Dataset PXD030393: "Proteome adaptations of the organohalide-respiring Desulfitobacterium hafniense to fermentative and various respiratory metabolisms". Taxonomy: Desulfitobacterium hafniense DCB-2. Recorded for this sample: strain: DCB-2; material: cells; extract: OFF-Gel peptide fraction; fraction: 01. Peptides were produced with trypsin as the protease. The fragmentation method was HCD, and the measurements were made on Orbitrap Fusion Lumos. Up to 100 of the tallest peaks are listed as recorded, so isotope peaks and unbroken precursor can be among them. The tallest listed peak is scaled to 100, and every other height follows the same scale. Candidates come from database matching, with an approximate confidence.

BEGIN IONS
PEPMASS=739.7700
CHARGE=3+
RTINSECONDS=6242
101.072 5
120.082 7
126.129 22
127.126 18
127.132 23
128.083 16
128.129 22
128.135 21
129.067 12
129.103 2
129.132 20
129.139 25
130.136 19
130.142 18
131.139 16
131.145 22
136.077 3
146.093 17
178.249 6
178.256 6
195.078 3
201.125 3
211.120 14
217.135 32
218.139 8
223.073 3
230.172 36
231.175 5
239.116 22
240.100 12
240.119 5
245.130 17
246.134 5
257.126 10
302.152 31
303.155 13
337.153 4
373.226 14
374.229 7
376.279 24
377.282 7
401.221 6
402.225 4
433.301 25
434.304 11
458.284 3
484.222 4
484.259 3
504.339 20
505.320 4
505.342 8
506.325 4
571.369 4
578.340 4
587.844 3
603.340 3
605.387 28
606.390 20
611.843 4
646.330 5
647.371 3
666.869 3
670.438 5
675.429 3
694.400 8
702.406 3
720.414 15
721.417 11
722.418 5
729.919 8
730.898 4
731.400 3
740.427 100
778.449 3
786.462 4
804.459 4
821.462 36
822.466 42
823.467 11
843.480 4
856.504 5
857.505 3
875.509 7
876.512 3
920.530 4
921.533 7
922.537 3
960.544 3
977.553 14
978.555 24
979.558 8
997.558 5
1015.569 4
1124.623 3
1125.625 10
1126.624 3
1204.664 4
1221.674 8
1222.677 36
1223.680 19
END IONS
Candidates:
* [TMT6plex]-VEIVSNGSLLTPSLSDK[TMT6plex], 90%
Chemical formula: C92[13C]8H171N21[15N]2O32 | Monoisotopic mass: 2216.2670 Da | Share of listed intensity explained: 28% | Taxon: Desulfitobacterium hafniense | Precursor neutral mass: 2216.288 Da | Stretches of unproven order: V1-E2, S5-S8, L9-T11, S13-L14, S15-D16
Peak annotations: tag reporter (126.129), tag reporter (127.126), tag reporter (127.132), tag reporter (128.129), tag reporter (128.135), tag reporter (129.132), tag reporter (129.139), tag reporter (130.136), tag reporter (130.142), tag reporter (131.139), tag reporter (131.145), intact tag (230.172), intact tag iso1 (231.175), y1 (376.279), y1 iso1 (377.282), b2 (458.284), b3 (571.369), y3 (578.340), b4 (670.438), y5 (778.449), y6 (875.509), y6 iso1 (876.512), b8-H2O (997.558), b8 (1015.569)